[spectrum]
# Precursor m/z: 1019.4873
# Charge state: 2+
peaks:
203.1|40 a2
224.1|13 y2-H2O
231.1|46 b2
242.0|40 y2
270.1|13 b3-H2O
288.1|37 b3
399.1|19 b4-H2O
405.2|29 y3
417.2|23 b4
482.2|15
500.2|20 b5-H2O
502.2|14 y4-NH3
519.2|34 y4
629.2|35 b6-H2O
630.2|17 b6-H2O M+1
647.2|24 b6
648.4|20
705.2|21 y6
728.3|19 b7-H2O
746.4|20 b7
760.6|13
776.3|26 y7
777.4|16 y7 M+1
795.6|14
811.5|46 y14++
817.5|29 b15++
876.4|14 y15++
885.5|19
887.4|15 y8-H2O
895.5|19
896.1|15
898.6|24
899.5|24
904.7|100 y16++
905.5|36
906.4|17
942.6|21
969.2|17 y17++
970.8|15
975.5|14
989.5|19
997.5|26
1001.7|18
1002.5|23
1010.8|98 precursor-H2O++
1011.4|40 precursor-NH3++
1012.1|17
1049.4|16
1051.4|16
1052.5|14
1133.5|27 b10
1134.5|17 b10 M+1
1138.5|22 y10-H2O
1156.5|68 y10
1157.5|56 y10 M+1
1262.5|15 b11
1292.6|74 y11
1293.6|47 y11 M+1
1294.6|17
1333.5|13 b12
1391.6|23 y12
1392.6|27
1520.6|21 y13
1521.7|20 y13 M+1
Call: TEGETEVK(+8)K(+8)DEAGENYSK(+8) [0.99]
Modifications: a heavy SILAC label on K8, a heavy SILAC label on K9 and a heavy SILAC label on K18; Elemental formula: C65[13C]18H132N16[15N]6O36; Calculated monoisotopic mass: 2036.9601 Da; Share of listed intensity explained: 73%; Backbone bonds with an ion: 14 of 17; Source protein: Spermatid perinuclear RNA-binding protein (STRBP, Q96SI9); Measured neutral mass: 2036.960 Da; Order not fixed by the main ion series: K9-D10, G13-E14, S17-K18

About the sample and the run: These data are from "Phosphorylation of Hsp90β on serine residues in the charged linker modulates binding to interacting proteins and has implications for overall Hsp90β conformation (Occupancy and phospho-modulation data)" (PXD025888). Organism(s): Homo sapiens. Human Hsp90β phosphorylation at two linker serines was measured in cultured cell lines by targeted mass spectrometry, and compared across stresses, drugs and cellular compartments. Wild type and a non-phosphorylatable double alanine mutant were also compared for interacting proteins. The peptides were measured on Orbitrap Fusion. Fragment masses are of low resolution, good to about 0.5 m/z.